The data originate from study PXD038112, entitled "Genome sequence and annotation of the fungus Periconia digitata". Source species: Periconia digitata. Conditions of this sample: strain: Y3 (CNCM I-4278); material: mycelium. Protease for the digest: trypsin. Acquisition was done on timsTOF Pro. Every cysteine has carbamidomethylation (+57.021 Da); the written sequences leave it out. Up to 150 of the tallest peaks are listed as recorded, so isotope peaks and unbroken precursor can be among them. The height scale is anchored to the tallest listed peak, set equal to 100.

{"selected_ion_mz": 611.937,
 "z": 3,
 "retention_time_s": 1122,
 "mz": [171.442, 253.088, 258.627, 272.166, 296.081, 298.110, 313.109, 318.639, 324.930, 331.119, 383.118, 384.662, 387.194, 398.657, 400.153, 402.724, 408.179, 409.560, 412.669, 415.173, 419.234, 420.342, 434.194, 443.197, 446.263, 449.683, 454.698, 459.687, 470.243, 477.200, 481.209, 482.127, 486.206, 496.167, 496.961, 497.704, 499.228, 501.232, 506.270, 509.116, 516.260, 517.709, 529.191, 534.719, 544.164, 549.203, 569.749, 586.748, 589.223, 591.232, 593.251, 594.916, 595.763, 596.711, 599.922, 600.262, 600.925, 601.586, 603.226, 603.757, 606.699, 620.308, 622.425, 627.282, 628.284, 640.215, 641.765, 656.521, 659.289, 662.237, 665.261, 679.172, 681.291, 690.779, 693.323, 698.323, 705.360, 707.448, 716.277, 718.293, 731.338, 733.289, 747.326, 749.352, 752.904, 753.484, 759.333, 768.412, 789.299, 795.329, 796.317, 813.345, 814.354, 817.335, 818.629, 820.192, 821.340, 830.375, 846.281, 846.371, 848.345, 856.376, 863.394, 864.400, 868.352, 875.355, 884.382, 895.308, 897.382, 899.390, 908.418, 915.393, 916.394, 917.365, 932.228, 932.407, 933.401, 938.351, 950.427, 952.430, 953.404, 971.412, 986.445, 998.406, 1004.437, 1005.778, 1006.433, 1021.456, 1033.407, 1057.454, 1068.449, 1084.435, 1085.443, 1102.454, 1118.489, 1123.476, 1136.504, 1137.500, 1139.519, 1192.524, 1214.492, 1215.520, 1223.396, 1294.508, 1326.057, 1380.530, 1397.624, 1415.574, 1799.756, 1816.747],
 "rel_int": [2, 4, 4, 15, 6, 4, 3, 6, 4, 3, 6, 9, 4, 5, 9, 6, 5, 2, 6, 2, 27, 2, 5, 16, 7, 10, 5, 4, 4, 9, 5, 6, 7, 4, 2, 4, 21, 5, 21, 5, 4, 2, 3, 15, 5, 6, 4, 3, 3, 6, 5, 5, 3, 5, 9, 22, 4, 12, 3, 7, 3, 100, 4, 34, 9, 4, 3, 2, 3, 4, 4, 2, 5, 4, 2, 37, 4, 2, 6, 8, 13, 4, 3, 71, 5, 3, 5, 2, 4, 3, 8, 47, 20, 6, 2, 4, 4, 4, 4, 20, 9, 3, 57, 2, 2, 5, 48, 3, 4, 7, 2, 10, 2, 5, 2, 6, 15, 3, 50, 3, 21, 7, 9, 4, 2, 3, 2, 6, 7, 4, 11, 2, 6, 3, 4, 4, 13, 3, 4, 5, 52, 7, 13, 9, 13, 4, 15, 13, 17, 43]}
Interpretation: DHFVQADASNENSFPR
How sure: 0.99
Modified residues: none | Monoisotopic mass: 1832.8078 Da | Explained intensity: 59% | Bond coverage: 13 of 15 | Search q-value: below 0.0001 | Protein's organism: Periconia digitata
Explained peaks:
620.308	y5
749.352	y6
863.394	y7
1214.492	b11
950.427	y8
884.382	b8
813.345	b7
698.323	b6
627.282	b5
419.234	y3
506.270	y4
499.228	b4
953.404	b9-H2O
846.371	y7-NH3
814.354	b7 isotope
272.166	y2
534.719	b10-NH3²⁺
933.401	y8-NH3
1415.574	b13
731.338	y6-H2O
1136.504	y10
1068.449	b10-NH3
400.153	b3
477.200	b9-H2O²⁺
628.284	b5 isotope
796.317	b7-NH3
486.206	b9²⁺
971.412	b9
1021.456	y9
1085.443	b10
932.407	y8-H2O
398.657	b7-NH3²⁺
681.291	b6-NH3
481.209	b4-H2O
821.340	b15-H2O²⁺
1118.489	y10-H2O
253.088	b2
1057.454	a10
595.763	y11-NH3²⁺
659.289	y12-H2O²⁺
795.329	b7-H2O
1137.500	y10 isotope
313.109	int SNE-H2O
331.119	int SNE
864.400	y7 isotope
1004.437	y9-NH3